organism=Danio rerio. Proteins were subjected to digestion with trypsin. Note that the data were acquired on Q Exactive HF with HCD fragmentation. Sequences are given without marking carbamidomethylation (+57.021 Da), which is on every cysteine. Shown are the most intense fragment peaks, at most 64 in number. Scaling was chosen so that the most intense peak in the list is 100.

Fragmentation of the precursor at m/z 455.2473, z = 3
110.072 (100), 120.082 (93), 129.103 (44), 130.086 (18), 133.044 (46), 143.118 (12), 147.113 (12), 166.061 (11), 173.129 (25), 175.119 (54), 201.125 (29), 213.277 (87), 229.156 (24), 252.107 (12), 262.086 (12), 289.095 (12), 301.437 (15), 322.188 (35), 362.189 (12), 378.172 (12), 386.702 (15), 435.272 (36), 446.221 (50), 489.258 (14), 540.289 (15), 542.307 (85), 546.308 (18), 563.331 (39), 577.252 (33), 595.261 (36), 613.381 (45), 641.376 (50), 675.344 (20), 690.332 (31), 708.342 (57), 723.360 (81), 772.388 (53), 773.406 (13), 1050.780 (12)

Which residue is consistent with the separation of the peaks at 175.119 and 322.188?
Observed 147.069, residue mass 147.068, matched to phenylalanine (F).

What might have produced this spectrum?
RLQSGVCQLFR [almost certain]

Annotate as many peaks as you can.
120.082 imm. F | 133.044 imm. C(cam) | 175.119 y1 | 322.188 y2 | 362.189 y5^2 | 435.272 y3 | 542.307 b5 | 546.308 y4-NH3 | 563.331 y4 | 613.381 a6 | 641.376 b6 | 723.360 y5

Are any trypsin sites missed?
Yes, 1; the enzyme did not cut after R1.